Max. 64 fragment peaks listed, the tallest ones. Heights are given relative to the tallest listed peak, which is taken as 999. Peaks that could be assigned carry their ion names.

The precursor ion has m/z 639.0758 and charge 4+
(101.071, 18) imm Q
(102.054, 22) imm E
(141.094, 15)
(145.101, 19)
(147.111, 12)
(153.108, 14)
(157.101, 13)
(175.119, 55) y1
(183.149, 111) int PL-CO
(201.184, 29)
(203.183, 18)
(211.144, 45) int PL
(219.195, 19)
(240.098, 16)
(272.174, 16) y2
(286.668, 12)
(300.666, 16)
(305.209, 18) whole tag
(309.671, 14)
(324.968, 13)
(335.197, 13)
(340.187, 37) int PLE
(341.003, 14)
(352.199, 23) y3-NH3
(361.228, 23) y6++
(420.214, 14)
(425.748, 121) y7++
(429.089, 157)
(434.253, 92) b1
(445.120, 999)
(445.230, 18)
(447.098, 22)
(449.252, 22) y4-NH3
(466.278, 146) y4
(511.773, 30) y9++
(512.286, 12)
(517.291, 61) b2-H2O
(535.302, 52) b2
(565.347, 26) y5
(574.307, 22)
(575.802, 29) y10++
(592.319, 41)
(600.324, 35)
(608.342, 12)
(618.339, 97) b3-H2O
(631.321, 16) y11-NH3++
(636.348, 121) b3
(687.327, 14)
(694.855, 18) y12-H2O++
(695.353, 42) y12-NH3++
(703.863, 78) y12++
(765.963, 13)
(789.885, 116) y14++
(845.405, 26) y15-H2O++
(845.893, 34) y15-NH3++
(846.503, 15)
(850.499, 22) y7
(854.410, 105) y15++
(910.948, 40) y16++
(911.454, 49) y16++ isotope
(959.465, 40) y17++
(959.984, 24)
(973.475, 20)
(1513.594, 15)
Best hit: (itraq8)-ETTPLEGDQQQGDERVPPPR [99%]
Mass error: -1.3 ppm
Explained intensity: 51%
Bonds covered: 15 of 19
Precursor neutral mass: 2552.274 Da

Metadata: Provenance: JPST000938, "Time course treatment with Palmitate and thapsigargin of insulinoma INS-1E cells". Source organism: Rattus rattus. The sample: material: INS-1E insulinoma cells; strain: INS-1E. Protease: trypsin. Fragmentation was carried out by HCD, with LTQ Orbitrap Velos as the instrument.